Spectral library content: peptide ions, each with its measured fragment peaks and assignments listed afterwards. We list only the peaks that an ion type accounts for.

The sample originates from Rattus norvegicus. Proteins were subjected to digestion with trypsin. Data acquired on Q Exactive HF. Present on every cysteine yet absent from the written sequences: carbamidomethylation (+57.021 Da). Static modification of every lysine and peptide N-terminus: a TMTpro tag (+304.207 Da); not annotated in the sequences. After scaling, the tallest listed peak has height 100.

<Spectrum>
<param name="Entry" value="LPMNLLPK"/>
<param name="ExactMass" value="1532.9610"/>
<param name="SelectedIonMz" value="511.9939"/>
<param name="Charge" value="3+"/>
<peak_mz>229.101 305.215 343.144 390.304 418.299 451.320 456.227 515.351 548.373 618.397 646.392 661.458 732.440 760.435 845.523 873.519</peak_mz>
<int>1 6 11 5 58 19 1 9 100 3 28 3 6 78 4 20</int>
<assignment>"internal PM" "intact tag" "internal PMN" "a1" "b1" "y1" "internal PMNL" "b2" "y2" "a3" "b3" "y3" "a4" "b4" "a5" "b5"</assignment>
</Spectrum>
Conf.: firm

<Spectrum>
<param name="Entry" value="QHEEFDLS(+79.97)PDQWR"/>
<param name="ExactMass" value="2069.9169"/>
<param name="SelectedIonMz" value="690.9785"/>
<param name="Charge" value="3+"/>
<peak_mz>110.071 120.081 159.091 175.119 185.092 213.087 267.108 305.214 341.145 405.277 405.706 433.272 488.246 489.256 542.336 570.331 604.283 699.373 701.335 770.355 828.415 883.440 998.467 1090.511 1145.536 1272.617 1274.581 1403.621</peak_mz>
<int>100 23 8 20 7 8 8 19 6 8 5 72 5 38 37 74 9 64 67 20 60 46 31 38 31 11 23 8</int>
<assignment>"imm. H" "imm. F" "imm. W" "y1" "internal PD-28" "internal PD" "internal HE" "intact tag" "internal PDQ" "a1" "b4-18^2+" "b1" "b5^2+" "y3" "a2" "b2" "y4" "b3" "y5" "y6-98" "b4" "y7-98" "y8-98" "b6" "y9-98" "b8-98" "y10-98" "y11-98"</assignment>
</Spectrum>
Conf.: firm

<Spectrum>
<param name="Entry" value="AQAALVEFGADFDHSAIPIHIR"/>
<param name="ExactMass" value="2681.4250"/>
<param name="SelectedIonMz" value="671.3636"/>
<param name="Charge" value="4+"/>
<peak_mz>110.071 120.081 175.119 185.165 201.123 205.097 213.160 225.098 229.118 244.093 288.203 348.203 376.252 391.161 408.235 425.262 504.310 538.346 547.352 575.347 635.399 646.384 731.474 748.483 759.468 819.520 858.537 906.552 987.580 1025.600 1043.610 1158.637 1305.706 1420.733 1491.771 1530.779 1548.791 1677.846 1695.859 1806.891 1824.902 1923.971 2037.054</peak_mz>
<int>12 13 8 4 5 2 3 3 6 3 3 2 6 3 3 8 27 2 2 60 69 100 4 12 57 20 8 36 5 5 30 14 10 10 6 6 26 6 29 14 16 10 2</int>
<assignment>"imm. H" "imm. F" "y1" "internal LV-28" "internal VE-28" "internal FG" "internal LV" "internal HS" "internal VE" "internal GAD" "y2" "internal PIH" "b1" "internal FGAD" "y3-17" "y3" "b2" "y4" "a3" "b3" "y5" "b4" "a5" "y6" "b5" "y7" "b6" "y8" "b7" "y9-18" "y9" "y10" "y11" "y12" "y13" "y14-18" "y14" "y15-18" "y15" "y16-18" "y16" "y17" "y18"</assignment>
</Spectrum>
Conf.: firm

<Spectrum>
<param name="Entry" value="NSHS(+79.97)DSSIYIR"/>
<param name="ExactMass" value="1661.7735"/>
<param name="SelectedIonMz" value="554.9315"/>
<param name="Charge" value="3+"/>
<peak_mz>110.071 136.076 158.092 175.119 197.103 225.098 271.176 288.203 305.214 322.177 356.688 419.257 434.239 451.265 457.717 463.190 478.294 488.278 506.289 541.217 557.775 564.350 615.353 651.381 738.414 827.395 835.427 853.440 922.461 1001.461 1059.521 1146.554</peak_mz>
<int>100 14 7 39 4 6 7 5 18 5 8 22 7 14 5 5 12 9 37 4 3 9 35 16 44 19 4 26 48 9 29 15</int>
<assignment>"imm. H" "imm. Y" "y1-17" "y1" "internal SH-28" "internal SH" "y2-17" "y2" "intact tag" "b3^2+" "b4-98^2+" "b1" "y3-17" "y3" "b6-98^2+" "b5^2+" "a2" "b2-18" "b2" "b7-18^2+" "b8-98^2+" "y4" "a3" "y5" "y6" "b5-98" "y7-18" "y7" "y8-98" "b7-98" "y9-98" "y10-98"</assignment>
</Spectrum>
Conf.: firm